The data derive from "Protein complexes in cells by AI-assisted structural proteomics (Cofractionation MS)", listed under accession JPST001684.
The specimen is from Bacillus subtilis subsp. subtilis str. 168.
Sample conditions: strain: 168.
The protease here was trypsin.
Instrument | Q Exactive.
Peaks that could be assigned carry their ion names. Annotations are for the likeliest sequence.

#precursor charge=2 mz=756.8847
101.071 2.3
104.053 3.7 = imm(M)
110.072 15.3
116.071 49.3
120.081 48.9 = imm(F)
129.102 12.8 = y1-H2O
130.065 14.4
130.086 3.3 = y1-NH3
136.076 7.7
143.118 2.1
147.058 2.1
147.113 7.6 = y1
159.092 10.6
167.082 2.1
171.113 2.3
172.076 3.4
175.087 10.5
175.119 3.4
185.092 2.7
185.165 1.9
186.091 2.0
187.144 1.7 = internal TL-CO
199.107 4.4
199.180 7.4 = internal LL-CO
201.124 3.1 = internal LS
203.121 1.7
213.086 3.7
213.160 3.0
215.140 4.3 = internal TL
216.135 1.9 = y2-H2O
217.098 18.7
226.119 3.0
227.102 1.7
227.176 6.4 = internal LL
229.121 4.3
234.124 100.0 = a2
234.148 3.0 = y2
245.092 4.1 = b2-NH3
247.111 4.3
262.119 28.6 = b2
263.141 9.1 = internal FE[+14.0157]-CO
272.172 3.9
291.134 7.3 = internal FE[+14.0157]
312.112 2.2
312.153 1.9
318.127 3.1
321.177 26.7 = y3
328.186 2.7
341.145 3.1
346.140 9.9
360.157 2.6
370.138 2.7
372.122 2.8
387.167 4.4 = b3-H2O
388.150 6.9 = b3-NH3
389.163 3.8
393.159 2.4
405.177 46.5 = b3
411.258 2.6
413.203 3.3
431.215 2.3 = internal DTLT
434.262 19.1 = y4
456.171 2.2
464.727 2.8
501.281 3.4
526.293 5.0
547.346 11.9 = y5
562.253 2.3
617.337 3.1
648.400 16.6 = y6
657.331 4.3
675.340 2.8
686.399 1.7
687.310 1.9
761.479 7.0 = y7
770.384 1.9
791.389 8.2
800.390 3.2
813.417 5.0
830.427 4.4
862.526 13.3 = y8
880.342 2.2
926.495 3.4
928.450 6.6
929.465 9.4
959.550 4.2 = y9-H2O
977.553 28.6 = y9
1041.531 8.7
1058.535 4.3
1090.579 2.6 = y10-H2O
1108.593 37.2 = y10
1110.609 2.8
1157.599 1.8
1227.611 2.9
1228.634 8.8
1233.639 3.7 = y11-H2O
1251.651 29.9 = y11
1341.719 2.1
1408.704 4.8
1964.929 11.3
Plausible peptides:
  NFE[+14.0157]MDTLTLLSSK (fairly confident, 90%)
Mods: methylation on E3
Elemental formula: C66H109N15O23S
Monoisotopic mass: 1511.7541 Da
Precursor mass error: +0.5 ppm
Share of listed intensity explained: 60%
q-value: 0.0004
Protein: Aspartate-semialdehyde dehydrogenase (asd, Q04797)
Residues whose order the peaks leave open: N1-F2